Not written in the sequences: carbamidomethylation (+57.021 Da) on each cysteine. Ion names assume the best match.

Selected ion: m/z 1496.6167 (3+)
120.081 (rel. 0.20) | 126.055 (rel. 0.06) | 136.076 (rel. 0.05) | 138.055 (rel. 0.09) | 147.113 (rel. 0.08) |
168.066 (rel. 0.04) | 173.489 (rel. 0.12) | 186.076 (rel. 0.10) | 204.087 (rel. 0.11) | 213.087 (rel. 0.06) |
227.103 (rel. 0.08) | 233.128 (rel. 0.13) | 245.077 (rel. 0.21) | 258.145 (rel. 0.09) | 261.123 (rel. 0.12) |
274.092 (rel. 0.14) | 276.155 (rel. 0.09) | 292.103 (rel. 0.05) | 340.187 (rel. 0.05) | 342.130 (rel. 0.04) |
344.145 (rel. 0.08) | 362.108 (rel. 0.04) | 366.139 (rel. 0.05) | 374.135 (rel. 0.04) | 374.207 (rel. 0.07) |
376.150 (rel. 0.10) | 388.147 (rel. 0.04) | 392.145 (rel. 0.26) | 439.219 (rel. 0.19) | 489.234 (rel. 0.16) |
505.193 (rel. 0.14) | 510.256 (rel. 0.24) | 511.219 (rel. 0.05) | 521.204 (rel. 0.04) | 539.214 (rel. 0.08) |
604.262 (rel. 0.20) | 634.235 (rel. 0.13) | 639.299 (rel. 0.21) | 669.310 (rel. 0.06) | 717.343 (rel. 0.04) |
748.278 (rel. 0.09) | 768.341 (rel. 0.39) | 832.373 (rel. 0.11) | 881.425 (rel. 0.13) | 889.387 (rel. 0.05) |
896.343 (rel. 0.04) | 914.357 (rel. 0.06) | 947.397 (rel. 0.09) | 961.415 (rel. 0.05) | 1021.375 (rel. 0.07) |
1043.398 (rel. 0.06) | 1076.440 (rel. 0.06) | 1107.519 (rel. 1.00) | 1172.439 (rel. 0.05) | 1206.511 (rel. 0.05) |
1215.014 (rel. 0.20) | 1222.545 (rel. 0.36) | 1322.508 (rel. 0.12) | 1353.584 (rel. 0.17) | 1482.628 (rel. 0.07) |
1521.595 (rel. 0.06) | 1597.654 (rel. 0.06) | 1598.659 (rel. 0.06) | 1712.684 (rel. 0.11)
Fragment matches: y1 +K = 147.113, y2 +E = 276.155, y3 +Y = 439.219, y4 +A = 510.256, y5 +E = 639.299, y6 +E = 768.341, y7 +I = 881.425, y9 +PE = 1107.519, y10 +D = 1222.545, y11 +M = 1353.584, y12 +E = 1482.628, y13 +D = 1597.654, y14 +D = 1712.684, y20^2 = 1215.014, b2 +ED = 245.077, b3 +F = 392.145, b4 +F = 539.214, b7 +PDY = 914.357, b8 +E = 1043.398, b9 +E = 1172.439, y2-H2O = 258.145, y18-NH3^2 = 1076.440, y20-NH3^2 = 1206.511, b3-H2O = 374.135, b4-H2O = 521.204, b7-H2O = 896.343, a4 = 511.219, internal-PD = 213.087, internal-PE = 227.103, internal-PY-CO = 233.128, internal-PY = 261.123, internal-PEI = 340.187, internal-DPE = 342.130, internal-LDD = 344.145, internal-PYL = 374.207, internal-PDY = 376.150, internal-NGTD = 388.147, internal-DPYL = 489.234, internal-PDYE = 505.193, internal-PYLDD = 604.262, internal-PDYEE = 634.235, internal-PEIEEA = 669.310, internal-PYLDDI = 717.343, internal-PDYEEN = 748.278, imm(F) = 120.081, imm(Y) = 136.076, y13 isotope = 1598.659
Rank 1: EDFFPDYEENGTDLSGAGDPYLDDIDDEMDPEIEEAYEK
Chance of being right: 99%
Calculated mass: 4486.8119 Da | Share of listed intensity explained: 82% | Protein: Polyadenylate-binding protein-interacting protein 1 (PAIP1, Q9H074) | Position in protein: 430-468 | Measured neutral mass: 4486.828 Da | Residues whose order the peaks leave open: E1-D2, P5-Y7, N10-D19, P20-I25, P31-E32

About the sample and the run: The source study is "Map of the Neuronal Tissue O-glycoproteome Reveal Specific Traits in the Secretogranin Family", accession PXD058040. Sample: Homo sapiens. Recorded for this sample: strain: SH-SY5Y; material: conditioned culture medium (secretome); genotype: wild type; medium: serum-free RPMI. Digestion of the proteins employed trypsin. MS/MS on Orbitrap Fusion, fragmentation by HCD.